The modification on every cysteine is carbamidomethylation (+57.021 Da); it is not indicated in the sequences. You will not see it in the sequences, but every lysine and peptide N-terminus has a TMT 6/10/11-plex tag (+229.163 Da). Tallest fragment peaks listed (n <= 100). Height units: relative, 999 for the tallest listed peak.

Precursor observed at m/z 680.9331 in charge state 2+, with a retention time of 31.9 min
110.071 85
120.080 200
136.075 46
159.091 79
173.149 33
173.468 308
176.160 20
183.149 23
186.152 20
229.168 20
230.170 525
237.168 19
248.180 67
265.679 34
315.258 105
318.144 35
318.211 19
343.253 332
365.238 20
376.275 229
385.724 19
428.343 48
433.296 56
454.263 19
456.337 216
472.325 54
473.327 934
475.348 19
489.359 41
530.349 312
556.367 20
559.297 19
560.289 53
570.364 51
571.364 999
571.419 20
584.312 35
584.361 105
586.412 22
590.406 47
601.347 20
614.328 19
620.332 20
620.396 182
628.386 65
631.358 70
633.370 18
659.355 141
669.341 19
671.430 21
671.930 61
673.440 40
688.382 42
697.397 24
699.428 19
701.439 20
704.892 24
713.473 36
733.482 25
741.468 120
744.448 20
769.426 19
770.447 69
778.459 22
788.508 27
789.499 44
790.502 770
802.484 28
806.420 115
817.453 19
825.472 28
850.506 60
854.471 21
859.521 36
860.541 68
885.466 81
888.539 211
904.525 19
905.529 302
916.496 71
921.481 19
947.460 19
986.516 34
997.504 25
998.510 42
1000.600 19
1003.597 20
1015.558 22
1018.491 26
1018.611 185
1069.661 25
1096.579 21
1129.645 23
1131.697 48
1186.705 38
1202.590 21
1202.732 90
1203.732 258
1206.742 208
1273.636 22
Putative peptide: LLN(deam)GLFPK (99%)
Elemental formula: C60[13C]8H111N11[15N]2O15; Calculated mass: 1359.8532 Da; Precursor error: -1.1 ppm; Matched intensity: 59%; Source protein: Alpha-acetolactate decarboxylase (CTHT_0019020, G0S2Z2); Taxon: Chaetomium thermophilum; Observed mass: 1359.852 Da
Annotation:
120.080 → imm. F
230.170 → whole tag
315.258 → a1
343.253 → b1
376.275 → y1
428.343 → a2
456.337 → b2
473.327 → y2
571.364 → b3
620.396 → y3
628.386 → b4
671.930 → p-H2O²⁺
713.473 → a5
733.482 → y4
741.468 → b5
790.502 → y5
860.541 → a6
888.539 → b6
905.529 → y6
1018.611 → y7

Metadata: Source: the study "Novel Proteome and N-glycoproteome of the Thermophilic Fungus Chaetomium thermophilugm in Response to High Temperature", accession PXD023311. Organism of origin: Thermochaetoides thermophila. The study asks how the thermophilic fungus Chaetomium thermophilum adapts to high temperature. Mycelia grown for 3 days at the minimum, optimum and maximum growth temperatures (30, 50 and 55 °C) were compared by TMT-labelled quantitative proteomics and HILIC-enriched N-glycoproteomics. The proteins had been digested by trypsin. Instrument = Q Exactive Plus; fragmentation = HCD.